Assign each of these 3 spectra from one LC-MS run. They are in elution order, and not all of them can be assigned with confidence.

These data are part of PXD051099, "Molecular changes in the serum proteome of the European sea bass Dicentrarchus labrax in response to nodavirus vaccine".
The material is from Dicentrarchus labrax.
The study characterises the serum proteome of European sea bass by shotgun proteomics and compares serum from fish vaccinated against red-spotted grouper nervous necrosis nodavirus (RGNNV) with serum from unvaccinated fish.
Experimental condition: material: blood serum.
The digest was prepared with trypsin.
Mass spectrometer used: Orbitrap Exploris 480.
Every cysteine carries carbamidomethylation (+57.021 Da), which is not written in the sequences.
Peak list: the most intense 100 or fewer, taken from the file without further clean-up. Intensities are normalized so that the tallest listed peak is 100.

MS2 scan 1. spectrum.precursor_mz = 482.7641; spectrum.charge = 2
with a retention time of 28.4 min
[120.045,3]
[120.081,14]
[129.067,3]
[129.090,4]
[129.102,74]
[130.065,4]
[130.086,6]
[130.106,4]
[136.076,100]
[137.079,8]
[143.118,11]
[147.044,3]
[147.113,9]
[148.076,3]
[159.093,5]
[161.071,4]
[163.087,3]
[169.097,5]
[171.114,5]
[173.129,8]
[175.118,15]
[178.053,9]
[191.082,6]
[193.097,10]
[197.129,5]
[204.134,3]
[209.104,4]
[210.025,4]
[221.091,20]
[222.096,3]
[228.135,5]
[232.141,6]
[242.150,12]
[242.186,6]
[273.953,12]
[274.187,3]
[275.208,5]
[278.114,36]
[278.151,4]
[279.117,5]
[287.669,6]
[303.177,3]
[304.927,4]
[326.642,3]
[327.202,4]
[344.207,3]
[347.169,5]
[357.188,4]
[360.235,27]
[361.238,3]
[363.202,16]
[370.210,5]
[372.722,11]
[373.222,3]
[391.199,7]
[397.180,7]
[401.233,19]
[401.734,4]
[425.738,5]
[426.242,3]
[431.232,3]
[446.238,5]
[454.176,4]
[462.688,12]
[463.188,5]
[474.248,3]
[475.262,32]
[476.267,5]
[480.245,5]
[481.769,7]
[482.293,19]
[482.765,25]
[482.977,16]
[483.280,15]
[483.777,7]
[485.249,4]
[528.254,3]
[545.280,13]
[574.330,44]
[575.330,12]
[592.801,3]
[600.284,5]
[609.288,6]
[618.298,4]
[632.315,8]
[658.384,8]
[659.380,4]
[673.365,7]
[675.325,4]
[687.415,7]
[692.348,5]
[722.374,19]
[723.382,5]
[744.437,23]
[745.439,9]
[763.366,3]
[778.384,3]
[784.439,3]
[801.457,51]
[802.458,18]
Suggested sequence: YGGLVDGRK, very high, 99%
Formula: C42H69N13O13; Calculated monoisotopic mass: 963.5138 Da; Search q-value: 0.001; Order not shown by the fragments: G7-R8
Fragment annotation: y1 (147.113); y3 (360.235); y4 (475.262); y5 (574.330); y5²⁺ (287.669); y6 (687.415); y7 (744.437); y7²⁺ (372.722); y8 (801.457); y8²⁺ (401.233); b2 (221.091); b3 (278.114); b4 (391.199); y1-H2O (129.102); y1-NH3 (130.086); a2 (193.097); a4 (363.202); p-NH3²⁺ (474.248); p²⁺ (482.765); GL-CO internal (143.118); GL internal (171.114); GGL internal (228.135); GGLV internal (327.202); immonium Y (136.076); y1-H2O 13C (130.106); immonium Y 13C (137.079); b2 13C (222.096); b3 13C (279.117); y3 13C (361.238); y7²⁺ 13C (373.222); y8²⁺ 13C (401.734); y4 13C (476.267); y5 13C (575.330); y7 13C (745.439); y8 13C (802.458)

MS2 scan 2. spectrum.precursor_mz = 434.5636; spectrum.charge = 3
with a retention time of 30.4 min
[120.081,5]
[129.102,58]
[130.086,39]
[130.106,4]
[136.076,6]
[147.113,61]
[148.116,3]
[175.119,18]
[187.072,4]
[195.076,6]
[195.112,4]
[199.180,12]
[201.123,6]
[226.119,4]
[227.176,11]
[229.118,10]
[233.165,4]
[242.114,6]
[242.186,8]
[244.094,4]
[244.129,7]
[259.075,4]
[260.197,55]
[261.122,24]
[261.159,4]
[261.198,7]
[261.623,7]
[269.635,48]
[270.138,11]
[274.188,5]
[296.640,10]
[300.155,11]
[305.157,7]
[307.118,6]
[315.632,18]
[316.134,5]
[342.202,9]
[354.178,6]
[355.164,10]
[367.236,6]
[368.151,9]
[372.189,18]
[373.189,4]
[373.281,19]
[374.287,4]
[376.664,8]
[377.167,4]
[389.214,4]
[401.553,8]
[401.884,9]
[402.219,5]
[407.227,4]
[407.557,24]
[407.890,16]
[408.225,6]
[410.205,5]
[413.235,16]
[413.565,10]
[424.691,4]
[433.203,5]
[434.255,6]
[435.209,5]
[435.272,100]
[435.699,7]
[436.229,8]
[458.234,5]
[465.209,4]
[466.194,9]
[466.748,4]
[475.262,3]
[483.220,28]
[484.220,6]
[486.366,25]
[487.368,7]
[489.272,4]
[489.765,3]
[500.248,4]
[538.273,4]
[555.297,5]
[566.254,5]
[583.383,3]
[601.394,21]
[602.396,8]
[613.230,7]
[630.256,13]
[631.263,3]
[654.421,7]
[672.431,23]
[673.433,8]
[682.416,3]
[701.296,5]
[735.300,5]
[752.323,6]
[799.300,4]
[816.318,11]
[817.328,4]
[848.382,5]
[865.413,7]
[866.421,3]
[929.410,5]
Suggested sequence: KDQQ[-17.0265]M[+15.9949]ADLILK, moderate, 75%
Fragment annotation: y1 (147.113); y2 (260.197); y3 (373.281); y4 (486.366); y5 (601.394); y6 (672.431); b2 (244.129); b3 (372.189); b4 (483.220); b4²⁺ (242.114); b5 (630.256); b5²⁺ (315.632); b6 (701.296); b7 (816.318); b8 (929.410); b8²⁺ (465.209); y1-H2O (129.102); y1-NH3 (130.086); y2-H2O (242.186); y5-H2O (583.383); y6-H2O (654.421); b2-H2O (226.119); b3-H2O (354.178); b3-NH3 (355.164); b4-NH3 (466.194); b5-CH4SO (566.254); b5-NH3 (613.230); b5-NH3²⁺ (307.118); b7-CH4SO (752.323); b7-NH3 (799.300); p-CH4SO³⁺ (413.235); AD internal (187.072); LI-CO internal (199.180); DL-CO internal (201.123); LI internal (227.176); DL internal (229.118); DQ internal (244.094); Q[-17.0265]M[+15.9949] internal (259.075); ADL internal (300.155); DLI internal (342.202); y1-H2O 13C (130.106); y1 13C (148.116); y2 13C (261.198); b5²⁺ 13C (316.134); b3 13C (373.189); y3 13C (374.287); p-CH4SO³⁺ 13C (413.565); b4 13C (484.220); y4 13C (487.368); y5 13C (602.396); b5 13C (631.263); y6 13C (673.433); b7 13C (817.328)

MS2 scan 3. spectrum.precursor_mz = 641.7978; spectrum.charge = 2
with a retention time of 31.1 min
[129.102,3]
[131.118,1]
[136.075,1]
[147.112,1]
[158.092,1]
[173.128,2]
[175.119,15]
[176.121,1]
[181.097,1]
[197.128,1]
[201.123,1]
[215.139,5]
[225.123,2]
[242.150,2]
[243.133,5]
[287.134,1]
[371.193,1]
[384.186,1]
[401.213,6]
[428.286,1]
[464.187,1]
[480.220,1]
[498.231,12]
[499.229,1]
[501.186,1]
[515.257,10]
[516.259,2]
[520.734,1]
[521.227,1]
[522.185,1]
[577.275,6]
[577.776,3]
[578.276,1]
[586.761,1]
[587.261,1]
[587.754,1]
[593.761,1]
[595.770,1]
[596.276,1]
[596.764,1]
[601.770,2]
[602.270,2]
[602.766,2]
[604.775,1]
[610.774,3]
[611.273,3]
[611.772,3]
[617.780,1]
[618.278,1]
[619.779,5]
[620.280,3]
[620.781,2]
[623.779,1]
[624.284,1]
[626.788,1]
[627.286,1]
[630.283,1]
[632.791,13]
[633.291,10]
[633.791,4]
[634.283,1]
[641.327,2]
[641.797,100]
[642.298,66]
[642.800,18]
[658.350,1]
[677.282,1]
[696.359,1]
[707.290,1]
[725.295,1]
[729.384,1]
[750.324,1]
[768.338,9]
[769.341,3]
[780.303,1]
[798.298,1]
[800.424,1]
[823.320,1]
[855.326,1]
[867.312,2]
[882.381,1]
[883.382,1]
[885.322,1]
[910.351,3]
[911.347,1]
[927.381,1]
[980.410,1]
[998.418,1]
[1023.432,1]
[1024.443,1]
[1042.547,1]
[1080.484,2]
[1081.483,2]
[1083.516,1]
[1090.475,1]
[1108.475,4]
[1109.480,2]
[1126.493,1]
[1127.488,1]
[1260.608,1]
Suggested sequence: ELISTSDNPER with a sodium ion in place of a proton (+21.982 Da) (unlocalised), high, 90%
Fragment annotation: y1 (175.119); y3 (401.213); y4 (515.257); y8 (927.381); y8²⁺ (464.187); y9²⁺ (520.734); y10²⁺ (577.275); b2 (243.133); b7 (768.338); b8 (882.381); b10 (1108.475); y1-NH3 (158.092); y2-NH3 (287.134); y3-NH3 (384.186); y4-NH3 (498.231); y7-NH3 (823.320); y8-NH3 (910.351); y9-NH3 (1023.432); b2-H2O (225.123); b7-H2O (750.324); a2 (215.139); a10 (1080.484); p-H2O²⁺ (632.791); p²⁺ (641.797); IS-CO internal (173.128); IS internal (201.123); y1 13C (176.121); y4 13C (516.259); y10²⁺ 13C (577.776); y10²⁺ 13C2 (578.276); p-H2O²⁺ 13C (633.291); p-H2O²⁺ 13C2 (633.791); p²⁺ 13C (642.298); p²⁺ 13C2 (642.800); b7 13C (769.341); b8 13C (883.382); y8-NH3 13C (911.347); y9-NH3 13C (1024.443); a10 13C (1081.483); b10 13C (1109.480)